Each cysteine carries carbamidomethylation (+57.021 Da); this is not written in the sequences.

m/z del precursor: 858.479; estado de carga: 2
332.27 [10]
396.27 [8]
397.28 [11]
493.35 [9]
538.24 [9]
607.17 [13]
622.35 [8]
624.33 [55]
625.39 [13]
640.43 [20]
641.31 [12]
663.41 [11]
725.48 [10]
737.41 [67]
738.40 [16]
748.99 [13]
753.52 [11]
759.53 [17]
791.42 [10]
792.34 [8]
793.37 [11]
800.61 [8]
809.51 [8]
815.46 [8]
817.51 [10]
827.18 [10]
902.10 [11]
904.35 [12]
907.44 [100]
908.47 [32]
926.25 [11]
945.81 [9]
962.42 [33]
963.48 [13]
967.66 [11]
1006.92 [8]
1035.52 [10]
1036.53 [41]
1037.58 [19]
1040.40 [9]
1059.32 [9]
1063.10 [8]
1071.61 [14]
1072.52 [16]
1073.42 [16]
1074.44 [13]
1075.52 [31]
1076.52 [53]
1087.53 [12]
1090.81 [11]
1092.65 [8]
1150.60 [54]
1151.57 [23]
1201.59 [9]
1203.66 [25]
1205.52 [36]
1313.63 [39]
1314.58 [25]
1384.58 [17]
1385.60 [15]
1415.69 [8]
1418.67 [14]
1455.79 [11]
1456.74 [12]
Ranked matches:
1. LFAAYNEGIINLLEK(+8), firm, 99%
PTMs: a heavy SILAC label on K15; Molecular formula: C74[13C]6H126N16[15N]2O23; Monoisotopic mass: 1714.9385 Da; Intensity explained: 56%; Bond coverage: 9 of 14; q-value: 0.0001; Organism: Homo sapiens; Observed mass: 1714.943 Da; Stretches of unproven order: L1-F2, G8-I9, N11-L12, L13-K15
Ions assigned: 332.27: b3; 397.28: y3; 538.24: a5; 624.33: y5; 625.39: y5 isotope; 737.41: y6; 738.40: y6 isotope; 907.44: y8; 908.47: y8 isotope; 962.42: b9-NH3; 963.48: b9-NH3 isotope; 1036.53: y9; 1037.58: y9 isotope; 1075.52: b10-NH3; 1092.65: b10; 1150.60: y10; 1151.57: y10 isotope; 1313.63: y11; 1314.58: y11 isotope; 1384.58: y12; 1385.60: y12 isotope; 1415.69: b13-NH3; 1455.79: y13; 1456.74: y13 isotope

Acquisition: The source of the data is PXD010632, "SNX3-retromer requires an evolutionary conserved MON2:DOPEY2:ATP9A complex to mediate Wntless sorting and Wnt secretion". Origin (species): Homo sapiens. Conditions of this sample: strain: RPE-1; material: cell lysate; extract: GFP nanotrap immunoprecipitation; silac channels: GFP (light), GFP-SNX3 (medium), GFP-SNX12 (heavy). The protein sample was treated with trypsin for digestion. Measured on LTQ Orbitrap Velos (CID). Fragments were measured at unit resolution, so match them within 0.5 m/z.